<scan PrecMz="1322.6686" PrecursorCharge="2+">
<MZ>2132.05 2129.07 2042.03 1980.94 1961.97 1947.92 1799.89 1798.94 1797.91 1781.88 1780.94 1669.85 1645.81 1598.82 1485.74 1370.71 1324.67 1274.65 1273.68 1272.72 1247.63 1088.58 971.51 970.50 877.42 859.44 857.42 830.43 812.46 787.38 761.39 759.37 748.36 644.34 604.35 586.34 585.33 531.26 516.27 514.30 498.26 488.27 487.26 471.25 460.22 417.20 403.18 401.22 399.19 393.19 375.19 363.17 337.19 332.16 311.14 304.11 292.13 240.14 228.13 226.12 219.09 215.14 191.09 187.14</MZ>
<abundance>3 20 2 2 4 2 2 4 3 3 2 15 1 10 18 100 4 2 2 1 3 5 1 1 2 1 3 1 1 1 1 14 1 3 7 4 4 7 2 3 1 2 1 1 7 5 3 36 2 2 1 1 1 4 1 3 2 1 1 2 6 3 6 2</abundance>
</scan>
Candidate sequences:
1) LTSDVPAYQALDPGQFEQVAIPER	99%
Modifications: none | Chemical formula: C118H182N30O39 | Bond coverage: 13 of 23 | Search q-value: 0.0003 | Source protein: SAF domain-containing protein (SRIMR7_14400, A0ABY3YZW0) | Species: Streptomyces rimosus | Precursor neutral mass: 2643.323 Da
Peak assignments: a2 187.14 | b2 215.14 | internal QV 228.13 | internal YQ 292.13 | internal TSD 304.11 | internal PAY 332.16 | internal AYQ 363.17 | b4-H2O 399.19 | y3 401.22 | internal TSDV 403.18 | b4 417.20 | internal PAYQ 460.22 | a5 488.27 | b5-H2O 498.26 | y4 514.30 | b5 516.27 | internal PAYQA 531.26 | y5 585.33 | internal PAYQAL 644.34 | y7 812.46 | y9 1088.58 | y12 1370.71 | y13 1485.74 | y14 1598.82 | y15 1669.85 | y16 1797.91 | y19 2129.07

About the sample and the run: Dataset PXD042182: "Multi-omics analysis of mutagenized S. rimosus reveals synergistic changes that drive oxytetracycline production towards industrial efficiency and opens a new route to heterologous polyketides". This one is from Streptomyces rimosus subsp. rimosus. Recorded for this sample: material: cells. Digest: trypsin. Acquired on Q Exactive HF. Where isotope peaks gave a fragment's charge, it was converted to its singly charged m/z.